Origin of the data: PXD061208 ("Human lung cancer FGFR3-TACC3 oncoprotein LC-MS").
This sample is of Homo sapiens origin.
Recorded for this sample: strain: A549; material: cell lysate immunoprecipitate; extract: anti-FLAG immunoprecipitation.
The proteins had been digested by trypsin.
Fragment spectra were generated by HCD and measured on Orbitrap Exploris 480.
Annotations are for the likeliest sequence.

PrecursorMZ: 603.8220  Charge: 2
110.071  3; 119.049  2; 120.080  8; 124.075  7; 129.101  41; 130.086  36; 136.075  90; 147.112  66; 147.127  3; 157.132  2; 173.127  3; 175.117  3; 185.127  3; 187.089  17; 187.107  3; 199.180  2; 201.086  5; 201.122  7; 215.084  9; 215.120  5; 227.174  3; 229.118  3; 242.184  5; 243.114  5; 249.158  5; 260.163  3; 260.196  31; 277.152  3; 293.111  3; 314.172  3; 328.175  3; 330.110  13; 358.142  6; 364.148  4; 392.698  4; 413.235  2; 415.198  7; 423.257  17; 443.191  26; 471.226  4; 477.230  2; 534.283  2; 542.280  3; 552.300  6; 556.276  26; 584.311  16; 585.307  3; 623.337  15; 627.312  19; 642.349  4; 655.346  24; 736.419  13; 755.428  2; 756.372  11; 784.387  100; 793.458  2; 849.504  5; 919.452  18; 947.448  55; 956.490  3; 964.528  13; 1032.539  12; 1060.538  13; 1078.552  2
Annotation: -
Putative IDs: unidentified
Observed mass: 1205.629 Da